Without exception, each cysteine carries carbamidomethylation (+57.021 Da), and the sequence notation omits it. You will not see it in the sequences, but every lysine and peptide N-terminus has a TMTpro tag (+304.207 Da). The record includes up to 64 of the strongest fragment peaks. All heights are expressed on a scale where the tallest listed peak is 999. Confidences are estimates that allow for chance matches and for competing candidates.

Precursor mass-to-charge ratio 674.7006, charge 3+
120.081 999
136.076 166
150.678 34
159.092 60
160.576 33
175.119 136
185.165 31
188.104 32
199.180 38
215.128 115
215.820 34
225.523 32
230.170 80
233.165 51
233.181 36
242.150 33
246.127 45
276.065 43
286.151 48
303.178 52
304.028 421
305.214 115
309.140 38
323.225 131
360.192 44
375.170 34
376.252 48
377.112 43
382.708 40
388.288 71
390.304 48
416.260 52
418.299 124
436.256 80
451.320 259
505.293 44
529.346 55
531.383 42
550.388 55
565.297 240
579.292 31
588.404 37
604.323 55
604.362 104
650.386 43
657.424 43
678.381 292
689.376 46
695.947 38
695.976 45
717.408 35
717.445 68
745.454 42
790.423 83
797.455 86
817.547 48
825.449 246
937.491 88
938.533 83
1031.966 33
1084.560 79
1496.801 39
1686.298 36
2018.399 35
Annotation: {"y1": 175.119, "y2": 303.178, "y3": 416.260, "y4": 529.346, "y5": 689.376, "y6": 790.423, "y7": 937.491, "y8": 1084.560, "b1": 436.256, "b2": 565.297, "b3": 678.381, "b4": 825.449, "b5": 938.533, "y2-NH3": 286.151, "a3": 650.386, "a4": 797.455, "int LQ": 242.150, "int TCL": 375.170, "imm. F": 120.081, "whole tag": 305.214}
Call: MELFLFFTCLLQR - 0.99
Monoisotopic mass: 2021.0803 Da | Precursor mass error: -0.2 ppm | Intensity explained: 50% | Bonds covered: 12 of 12 | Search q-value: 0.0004 | Measured neutral mass: 2021.080 Da

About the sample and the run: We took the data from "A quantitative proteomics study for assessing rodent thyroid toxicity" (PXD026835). Species sampled: Rattus norvegicus. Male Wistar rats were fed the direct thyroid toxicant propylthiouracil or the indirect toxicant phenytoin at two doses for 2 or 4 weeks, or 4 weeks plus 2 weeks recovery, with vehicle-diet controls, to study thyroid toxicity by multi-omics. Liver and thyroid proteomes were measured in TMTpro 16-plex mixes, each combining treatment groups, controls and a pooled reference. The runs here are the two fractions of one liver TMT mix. Conditions of this sample: strain: Wistar (RjHan:WI), male; material: liver; fraction: 1. The peptides result from digestion with trypsin. Measured on Q Exactive HF (HCD).